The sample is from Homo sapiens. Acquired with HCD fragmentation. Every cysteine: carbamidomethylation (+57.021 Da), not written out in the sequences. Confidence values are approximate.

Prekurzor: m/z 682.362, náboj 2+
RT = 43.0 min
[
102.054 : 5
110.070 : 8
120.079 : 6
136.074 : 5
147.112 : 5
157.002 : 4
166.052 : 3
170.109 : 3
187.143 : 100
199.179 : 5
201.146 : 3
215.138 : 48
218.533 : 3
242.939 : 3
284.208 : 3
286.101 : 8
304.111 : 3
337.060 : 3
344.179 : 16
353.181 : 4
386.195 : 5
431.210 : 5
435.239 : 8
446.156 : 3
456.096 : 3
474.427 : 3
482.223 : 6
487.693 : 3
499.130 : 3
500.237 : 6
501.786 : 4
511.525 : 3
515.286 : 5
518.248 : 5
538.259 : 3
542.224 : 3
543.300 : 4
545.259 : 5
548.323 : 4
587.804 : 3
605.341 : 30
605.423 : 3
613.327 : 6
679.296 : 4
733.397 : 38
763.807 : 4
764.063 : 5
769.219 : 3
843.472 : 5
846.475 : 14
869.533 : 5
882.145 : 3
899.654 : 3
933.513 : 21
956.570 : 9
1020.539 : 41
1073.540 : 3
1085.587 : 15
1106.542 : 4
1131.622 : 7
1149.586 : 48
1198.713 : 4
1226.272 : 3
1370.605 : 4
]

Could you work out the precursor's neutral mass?
In daltons, 1362.709, from (m/z − 1.00728) × 2.

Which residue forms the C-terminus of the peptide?
Methionine, i.e. M.

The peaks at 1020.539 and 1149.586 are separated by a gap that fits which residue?
Observed difference: 129.047. Matching residue: glutamate (E). Residue mass: 129.043.

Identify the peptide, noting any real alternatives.
TLESSIQGLRIM(+15.99)
Assignment confidence: 0.99

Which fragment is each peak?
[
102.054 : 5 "immonium E"
110.070 : 8 "?"
120.079 : 6 "?"
136.074 : 5 "?"
147.112 : 5 "?"
157.002 : 4 "?"
166.052 : 3 "y1+"
170.109 : 3 "?"
187.143 : 100 "a2+"
199.179 : 5 "?"
201.146 : 3 "?"
215.138 : 48 "b2+"
218.533 : 3 "?"
242.939 : 3 "?"
284.208 : 3 "?"
286.101 : 8 "int. ESS-H2O"
304.111 : 3 "int. ESS"
337.060 : 3 "?"
344.179 : 16 "b3+"
353.181 : 4 "?"
386.195 : 5 "?"
431.210 : 5 "b4+"
435.239 : 8 "y3+"
446.156 : 3 "?"
456.096 : 3 "?"
474.427 : 3 "?"
482.223 : 6 "?"
487.693 : 3 "?"
499.130 : 3 "?"
500.237 : 6 "b5-H2O+"
501.786 : 4 "?"
511.525 : 3 "?"
515.286 : 5 "?"
518.248 : 5 "b5+"
538.259 : 3 "?"
542.224 : 3 "?"
543.300 : 4 "b10++"
545.259 : 5 "?"
548.323 : 4 "y4+"
587.804 : 3 "?"
605.341 : 30 "y5+"
605.423 : 3 "?"
613.327 : 6 "?"
679.296 : 4 "?"
733.397 : 38 "y6+"
763.807 : 4 "?"
764.063 : 5 "?"
769.219 : 3 "?"
843.472 : 5 "?"
846.475 : 14 "y7+"
869.533 : 5 "?"
882.145 : 3 "?"
899.654 : 3 "?"
933.513 : 21 "y8+"
956.570 : 9 "?"
1020.539 : 41 "y9+"
1073.540 : 3 "?"
1085.587 : 15 "b10+"
1106.542 : 4 "?"
1131.622 : 7 "?"
1149.586 : 48 "y10+"
1198.713 : 4 "?"
1226.272 : 3 "?"
1370.605 : 4 "?"
]

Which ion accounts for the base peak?
The ion a2+ accounts for m/z 187.143: the first 2 residues (TL), charge 1+, minus CO.